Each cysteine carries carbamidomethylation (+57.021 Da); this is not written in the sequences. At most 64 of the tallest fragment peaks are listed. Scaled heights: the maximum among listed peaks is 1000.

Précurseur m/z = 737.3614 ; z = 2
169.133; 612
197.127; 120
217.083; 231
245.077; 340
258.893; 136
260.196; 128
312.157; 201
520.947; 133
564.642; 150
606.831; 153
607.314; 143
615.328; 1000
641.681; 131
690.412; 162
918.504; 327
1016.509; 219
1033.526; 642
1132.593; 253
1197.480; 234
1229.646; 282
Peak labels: 260.196 -> y2 +LK | 690.412 -> y6 | 918.504 -> y8 +NN | 1033.526 -> y9 +D | 1132.593 -> y10 +V | 1229.646 -> y11 +P | 615.328 -> y11^2+ | 245.077 -> b2 +DE | 217.083 -> a2 | 169.133 -> internal-PV-CO | 197.127 -> internal-PV | 312.157 -> internal-PVD
Hits: {"DEPVDNNTSNKLK": "99%"}
Modified residues: none
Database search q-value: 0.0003
Observed mass: 1472.708 Da
Order not shown by the fragments: D1-E2, T8-K11, L12-K13

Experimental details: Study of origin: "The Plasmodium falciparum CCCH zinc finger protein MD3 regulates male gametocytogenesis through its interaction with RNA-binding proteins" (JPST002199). Recorded for this sample: organism: Plasmodium falciparum. Enzymatic digestion was performed using trypsin. The spectra were recorded with HCD fragmentation.